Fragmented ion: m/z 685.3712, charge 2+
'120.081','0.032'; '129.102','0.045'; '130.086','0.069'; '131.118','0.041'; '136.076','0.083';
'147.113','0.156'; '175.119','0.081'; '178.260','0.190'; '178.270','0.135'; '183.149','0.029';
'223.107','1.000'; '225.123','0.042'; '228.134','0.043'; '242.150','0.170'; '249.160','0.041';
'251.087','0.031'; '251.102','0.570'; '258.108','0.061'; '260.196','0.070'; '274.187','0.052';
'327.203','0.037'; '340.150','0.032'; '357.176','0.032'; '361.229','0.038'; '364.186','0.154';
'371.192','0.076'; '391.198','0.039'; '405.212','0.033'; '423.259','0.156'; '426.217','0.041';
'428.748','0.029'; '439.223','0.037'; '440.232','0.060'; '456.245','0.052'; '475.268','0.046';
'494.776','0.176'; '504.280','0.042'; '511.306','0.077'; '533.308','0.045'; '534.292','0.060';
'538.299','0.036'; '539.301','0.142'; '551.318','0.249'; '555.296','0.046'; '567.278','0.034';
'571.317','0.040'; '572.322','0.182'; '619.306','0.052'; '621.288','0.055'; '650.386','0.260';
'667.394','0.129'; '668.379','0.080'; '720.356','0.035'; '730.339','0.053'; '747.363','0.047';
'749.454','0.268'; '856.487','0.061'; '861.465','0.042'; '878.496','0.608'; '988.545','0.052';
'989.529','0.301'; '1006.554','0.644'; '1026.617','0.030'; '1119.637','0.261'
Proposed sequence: SYIQEVVQYIK
Assignment confidence: 99%
Also possible: n/a
Modifications: none
Elemental formula: C64H100N14O19
Precursor error: -0.8 ppm
Precursor neutral mass: 1368.728 Da
Order taken from the database: S1-Y2
Peak assignments: a2 = 223.107 | y8 = 1006.554 | y7 = 878.496 | b2 = 251.102 | y8-NH3 = 989.529 | y6 = 749.454 | y9 = 1119.637 | y5 = 650.386 | y4 = 551.318 | y8-H2O++ = 494.776 | int IQ = 242.150 | y3 = 423.259 | y1 = 147.113 | b3 = 364.186 | Imm-Y = 136.076 | int IQE = 371.192 | y2 = 260.196 | y1-NH3 = 130.086 | int QE = 258.108 | y4-NH3 = 534.292 | b5 = 621.288 | int QEVV = 456.245 | y8-H2O = 988.545 | y1-H2O = 129.102 | y4-H2O = 533.308 | int VQ = 228.134 | int VQYI = 504.280 | y7-NH3 = 861.465 | int VQY = 391.198 | int VVQ = 327.203 | b6 = 720.356 | int YIQ = 405.212 | int QEV = 357.176

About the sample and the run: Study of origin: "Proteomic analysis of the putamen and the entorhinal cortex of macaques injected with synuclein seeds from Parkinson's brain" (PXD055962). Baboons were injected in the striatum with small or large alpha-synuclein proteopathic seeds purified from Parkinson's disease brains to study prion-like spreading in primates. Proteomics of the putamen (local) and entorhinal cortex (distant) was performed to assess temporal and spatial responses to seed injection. Sample conditions: organism: Papio (baboon). The protein sample was treated with trypsin for digestion. Setup: Orbitrap Fusion Lumos, HCD.